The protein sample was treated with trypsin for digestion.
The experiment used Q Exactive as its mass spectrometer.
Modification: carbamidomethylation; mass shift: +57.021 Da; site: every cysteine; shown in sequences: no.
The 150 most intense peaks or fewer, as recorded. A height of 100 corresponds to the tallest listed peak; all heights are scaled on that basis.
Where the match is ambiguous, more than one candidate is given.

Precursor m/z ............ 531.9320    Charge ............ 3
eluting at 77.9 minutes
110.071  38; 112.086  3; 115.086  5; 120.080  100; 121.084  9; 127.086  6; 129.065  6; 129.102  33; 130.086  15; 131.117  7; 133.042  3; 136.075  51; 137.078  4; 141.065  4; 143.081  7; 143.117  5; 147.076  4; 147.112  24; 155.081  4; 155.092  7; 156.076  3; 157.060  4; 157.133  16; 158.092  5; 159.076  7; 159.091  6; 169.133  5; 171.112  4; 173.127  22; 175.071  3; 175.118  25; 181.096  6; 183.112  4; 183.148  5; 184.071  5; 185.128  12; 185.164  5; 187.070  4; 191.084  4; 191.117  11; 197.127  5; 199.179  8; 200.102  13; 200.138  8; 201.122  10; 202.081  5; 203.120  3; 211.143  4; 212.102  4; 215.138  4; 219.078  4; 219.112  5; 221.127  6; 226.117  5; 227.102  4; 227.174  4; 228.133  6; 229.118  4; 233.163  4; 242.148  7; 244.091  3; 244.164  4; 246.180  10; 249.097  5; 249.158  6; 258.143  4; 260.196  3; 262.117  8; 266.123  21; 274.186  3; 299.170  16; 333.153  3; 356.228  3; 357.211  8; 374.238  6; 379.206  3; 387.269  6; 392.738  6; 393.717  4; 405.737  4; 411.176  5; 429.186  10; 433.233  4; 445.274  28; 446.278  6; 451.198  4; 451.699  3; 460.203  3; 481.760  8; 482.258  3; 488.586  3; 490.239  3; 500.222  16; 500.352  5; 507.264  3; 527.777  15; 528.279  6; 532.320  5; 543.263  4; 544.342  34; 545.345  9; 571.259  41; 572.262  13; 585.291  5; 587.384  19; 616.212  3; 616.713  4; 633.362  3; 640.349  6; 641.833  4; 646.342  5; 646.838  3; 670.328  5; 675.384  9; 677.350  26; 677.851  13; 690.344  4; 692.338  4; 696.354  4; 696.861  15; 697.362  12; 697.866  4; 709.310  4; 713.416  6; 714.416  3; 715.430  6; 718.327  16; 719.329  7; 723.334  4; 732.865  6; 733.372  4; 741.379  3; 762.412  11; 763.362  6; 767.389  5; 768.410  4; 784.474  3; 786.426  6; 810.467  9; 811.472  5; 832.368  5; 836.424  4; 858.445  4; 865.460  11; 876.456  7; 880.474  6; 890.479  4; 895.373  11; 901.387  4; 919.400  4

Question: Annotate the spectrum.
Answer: 110.07 Imm-H | 115.09 AA-CO internal | 120.08 Imm-F | 121.08 Imm-F 13C | 129.10 y1-H2O | 130.09 y1-NH3 | 136.08 Imm-Y | 137.08 Imm-Y 13C | 143.08 AA internal | 143.12 VA-CO internal | 147.11 y1 | 171.11 VA internal | 184.07 NS-H2O internal | 191.08 SM-CO internal | 191.12 AF-CO internal | 200.10 AQ internal | 200.14 QV-CO internal | 202.08 NS internal | 219.08 SM internal | 219.11 AF internal | 228.13 QV internal | 246.18 y2 | 249.10 b2-NH3 | 262.12 FN internal | 266.12 b2 | 299.17 VAQ internal | 333.15 AFN internal | 356.23 y3-H2O | 357.21 y3-NH3 | 374.24 y3 | 411.18 b3-H2O | 429.19 b3 | 445.27 y4 | 446.28 y4 13C | 451.20 b8-H2O²⁺ | 451.70 b8-H2O²⁺ 13C | 460.20 b8²⁺ | 500.22 b4 | 543.26 a5 | 544.34 y5 | 545.35 y5 13C | 571.26 b5 | 572.26 b5 13C | 675.38 y6 | 718.33 b6 | 719.33 b6 13C | 762.41 y7 | 832.37 b7 | 858.45 y8-H2O | 876.46 y8 | 901.39 b8-H2O | 919.40 b8

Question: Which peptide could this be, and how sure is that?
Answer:
* HQYAAFNSMVAQVK (confidence 0.99)

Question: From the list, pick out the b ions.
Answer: b2, b3, b4, b5, b6, b7 and b8.